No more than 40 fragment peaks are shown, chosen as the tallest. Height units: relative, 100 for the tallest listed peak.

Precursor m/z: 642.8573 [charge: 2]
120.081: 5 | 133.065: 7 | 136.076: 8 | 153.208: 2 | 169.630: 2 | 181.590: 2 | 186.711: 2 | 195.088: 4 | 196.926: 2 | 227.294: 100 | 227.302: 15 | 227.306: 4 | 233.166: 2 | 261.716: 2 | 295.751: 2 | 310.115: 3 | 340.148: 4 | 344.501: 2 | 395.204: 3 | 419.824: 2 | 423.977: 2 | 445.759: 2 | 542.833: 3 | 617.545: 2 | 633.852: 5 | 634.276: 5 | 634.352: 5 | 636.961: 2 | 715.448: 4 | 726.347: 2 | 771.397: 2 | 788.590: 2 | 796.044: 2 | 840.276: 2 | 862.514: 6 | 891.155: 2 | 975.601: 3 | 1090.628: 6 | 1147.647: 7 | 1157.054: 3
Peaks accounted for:
715.45 y7
862.51 y8
975.60 y9
1090.63 y10
1147.65 y11
195.09 b2
310.12 b3
633.85 prec-H2O^2
120.08 immonium F
634.35 prec-H2O^2+i
Top hit: HGDIFTILVGGR
How sure: 90%
Modified residues: none
Mass error: +1.1 ppm
Bond coverage: 5 of 11
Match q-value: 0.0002
Protein: Prostacyclin synthase (PTGIS, Q16647)
Location: 61-72
Taxon: Homo sapiens
Neutral mass: 1283.700 Da
Order not fixed by the main ion series: T6-R12

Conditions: The sample under study is from Homo sapiens. The digest was prepared with trypsin. The spectra come from Orbitrap Exploris 480, and fragmentation was by HCD.